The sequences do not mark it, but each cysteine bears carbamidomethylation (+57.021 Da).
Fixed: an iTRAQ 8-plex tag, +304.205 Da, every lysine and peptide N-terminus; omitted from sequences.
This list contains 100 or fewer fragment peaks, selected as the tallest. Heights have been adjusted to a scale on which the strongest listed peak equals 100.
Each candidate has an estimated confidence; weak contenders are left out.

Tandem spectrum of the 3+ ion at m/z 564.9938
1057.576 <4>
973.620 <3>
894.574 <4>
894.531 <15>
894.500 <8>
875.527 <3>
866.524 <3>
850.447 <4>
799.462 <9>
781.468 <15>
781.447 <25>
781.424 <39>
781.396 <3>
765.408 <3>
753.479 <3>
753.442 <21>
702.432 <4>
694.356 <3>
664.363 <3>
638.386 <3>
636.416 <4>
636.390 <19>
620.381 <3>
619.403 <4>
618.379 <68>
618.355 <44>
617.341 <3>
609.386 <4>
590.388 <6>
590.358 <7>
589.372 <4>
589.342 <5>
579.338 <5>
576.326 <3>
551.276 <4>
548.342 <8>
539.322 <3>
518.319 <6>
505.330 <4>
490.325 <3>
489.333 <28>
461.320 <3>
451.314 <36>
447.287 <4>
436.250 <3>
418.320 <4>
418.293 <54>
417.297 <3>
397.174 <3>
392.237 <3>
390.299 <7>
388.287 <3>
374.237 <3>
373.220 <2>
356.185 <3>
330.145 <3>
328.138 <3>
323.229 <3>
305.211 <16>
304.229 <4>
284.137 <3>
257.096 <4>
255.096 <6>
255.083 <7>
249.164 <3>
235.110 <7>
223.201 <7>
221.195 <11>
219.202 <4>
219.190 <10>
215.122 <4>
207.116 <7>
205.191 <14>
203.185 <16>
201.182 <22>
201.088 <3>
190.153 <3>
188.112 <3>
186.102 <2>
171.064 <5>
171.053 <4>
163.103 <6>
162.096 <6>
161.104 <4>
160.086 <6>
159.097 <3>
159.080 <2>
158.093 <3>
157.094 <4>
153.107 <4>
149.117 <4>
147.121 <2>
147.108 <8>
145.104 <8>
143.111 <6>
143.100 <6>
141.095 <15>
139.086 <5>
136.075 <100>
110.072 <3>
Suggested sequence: LAEYLYANK
Match confidence: 0.99
Modified residues: only the fixed ones
Calculated mass: 1691.9708 Da
Error: -6.6 ppm
Share of listed intensity explained: 47%
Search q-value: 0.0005
Stretches of unproven order: A7-N8
Identified fragments:
- Imm-Y, 136.075
- b3, 618.379
- b1, 418.293
- y1, 451.314
- b2, 489.333
- b4, 781.447
- a4, 753.442
- y3, 636.390
- tag ion, 305.211
- b5, 894.531
- y4, 799.462
- y2-NH3, 548.342
- a1, 390.299
- a3, 590.388
- b6, 1057.576
- int AE, 201.088
- a5, 866.524

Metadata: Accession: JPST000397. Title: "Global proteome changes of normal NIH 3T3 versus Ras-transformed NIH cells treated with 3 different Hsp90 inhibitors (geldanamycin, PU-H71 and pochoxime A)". The sample was taken from Mus musculus. Sample conditions: material: cultured fibroblast cells; time: 24 h treatment; medium: DMEM with 10% fetal bovine serum; mixed in run: normal NIH-3T3 and Ras-transformed NIH-3T3 cells treated with vehicle (DMSO), geldanamycin, PU-H71 or pochoxime A. Cleavage enzyme: trypsin. Measured on TripleTOF 5600.